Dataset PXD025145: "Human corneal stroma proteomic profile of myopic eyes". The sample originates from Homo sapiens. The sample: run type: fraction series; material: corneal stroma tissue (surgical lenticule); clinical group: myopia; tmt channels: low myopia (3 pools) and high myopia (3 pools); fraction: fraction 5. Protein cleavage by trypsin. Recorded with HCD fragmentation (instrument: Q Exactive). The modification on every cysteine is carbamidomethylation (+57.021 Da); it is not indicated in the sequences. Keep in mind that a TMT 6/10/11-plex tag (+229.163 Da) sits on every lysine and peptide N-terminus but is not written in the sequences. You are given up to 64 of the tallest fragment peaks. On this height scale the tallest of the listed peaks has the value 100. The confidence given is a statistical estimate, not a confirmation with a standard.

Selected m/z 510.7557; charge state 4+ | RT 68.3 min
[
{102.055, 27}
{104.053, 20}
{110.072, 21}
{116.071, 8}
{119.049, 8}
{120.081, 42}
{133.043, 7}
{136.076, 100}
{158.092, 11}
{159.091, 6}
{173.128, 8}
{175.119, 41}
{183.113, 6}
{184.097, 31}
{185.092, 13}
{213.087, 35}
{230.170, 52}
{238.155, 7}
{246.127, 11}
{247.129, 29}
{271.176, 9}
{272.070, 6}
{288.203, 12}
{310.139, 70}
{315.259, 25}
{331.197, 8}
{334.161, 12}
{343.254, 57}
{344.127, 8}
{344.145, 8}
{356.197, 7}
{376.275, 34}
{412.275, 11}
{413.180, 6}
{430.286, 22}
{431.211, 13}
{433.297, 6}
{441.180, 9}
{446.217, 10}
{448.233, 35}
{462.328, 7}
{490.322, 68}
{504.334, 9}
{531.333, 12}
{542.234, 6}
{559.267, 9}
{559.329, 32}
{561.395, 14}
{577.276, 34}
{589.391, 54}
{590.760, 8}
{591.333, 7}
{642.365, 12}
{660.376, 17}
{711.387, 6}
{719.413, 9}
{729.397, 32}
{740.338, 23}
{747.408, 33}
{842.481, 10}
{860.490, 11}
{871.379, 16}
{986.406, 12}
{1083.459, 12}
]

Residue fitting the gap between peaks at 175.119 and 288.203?
For a gap of 113.084, the match is leucine or isoleucine (L/I), with residue mass 113.084.

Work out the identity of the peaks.
175.119 [y1], 288.203 [y2], 448.233 [y3], 577.276 [y4], 740.338 [y5], 871.379 [y6], 986.406 [y7], 1083.459 [y8], 542.234 [y8++], 590.760 [y9++], 343.254 [b1], 430.286 [b2], 559.329 [b3], 660.376 [b4], 747.408 [b5], 860.490 [b6], 158.092 [y1-NH3], 271.176 [y2-NH3], 431.211 [y3-NH3], 559.267 [y4-H2O], 412.275 [b2-H2O], 642.365 [b4-H2O], 729.397 [b5-H2O], 842.481 [b6-H2O], 315.259 [a1], 531.333 [a3], 719.413 [a5], 185.092 [internal PD-CO], 213.087 [internal PD], 310.139 [internal PPD], 344.127 [internal PDM], 441.180 [internal PPDM], 102.055 [immonium E], 104.053 [immonium M], 133.043 [immonium C(cam)], 136.076 [immonium Y], 230.170 [whole tag]

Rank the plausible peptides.
ISETSLPPDMYECLR
Assignment confidence: 0.99
Could also be: none

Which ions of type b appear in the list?
b1, b2, b3, b4, b5 and b6.

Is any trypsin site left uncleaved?
No.

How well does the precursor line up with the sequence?
The m/z should be 510.7549 in theory, so the error is +1.5 ppm.

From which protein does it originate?
Lumican (LUM, P51884), residues 316 to 330.